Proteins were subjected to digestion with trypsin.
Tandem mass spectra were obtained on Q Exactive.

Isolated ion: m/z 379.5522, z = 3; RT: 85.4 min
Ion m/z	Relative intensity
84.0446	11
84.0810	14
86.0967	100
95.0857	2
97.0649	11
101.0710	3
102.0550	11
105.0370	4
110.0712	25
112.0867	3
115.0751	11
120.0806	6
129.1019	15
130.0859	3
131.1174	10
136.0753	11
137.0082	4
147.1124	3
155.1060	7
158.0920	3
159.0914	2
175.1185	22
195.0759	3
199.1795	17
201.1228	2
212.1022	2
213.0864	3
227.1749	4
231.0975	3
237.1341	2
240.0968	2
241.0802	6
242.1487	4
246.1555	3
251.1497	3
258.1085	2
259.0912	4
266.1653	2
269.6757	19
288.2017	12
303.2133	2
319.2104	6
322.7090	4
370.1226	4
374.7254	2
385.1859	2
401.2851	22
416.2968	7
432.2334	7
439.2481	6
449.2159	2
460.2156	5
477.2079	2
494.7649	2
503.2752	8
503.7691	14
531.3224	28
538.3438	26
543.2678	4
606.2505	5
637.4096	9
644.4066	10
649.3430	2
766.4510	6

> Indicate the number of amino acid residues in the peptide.
It has 9 residues.

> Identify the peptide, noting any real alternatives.
LQEEVHLLR
Conf.: 99%

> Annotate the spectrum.
y1 +R = 175.1185; y2 +L = 288.2017; y3 +L = 401.2851; y4 +H = 538.3438; y4²⁺ = 269.6757; y5 +V = 637.4096; y5²⁺ = 319.2104; y6 +E = 766.4510; b2 +LQ = 242.1487; y1-NH3 = 158.0920; y6-H2O²⁺ = 374.7254; y7-H2O²⁺ = 439.2481; y8-H2O²⁺ = 503.2752; y8-NH3²⁺ = 503.7691; LL-CO internal = 199.1795; LL internal = 227.1749; EE-CO internal = 231.0975; VH internal = 237.1341; QE-H2O internal = 240.0968; EE-H2O internal = 241.0802; HL internal = 251.1497; QE internal = 258.1085; EE internal = 259.0912; imm E-H2O = 84.0446; imm L/I = 86.0967; imm Q = 101.0710; imm E = 102.0550; imm H = 110.0712; imm R-NH3 = 112.0867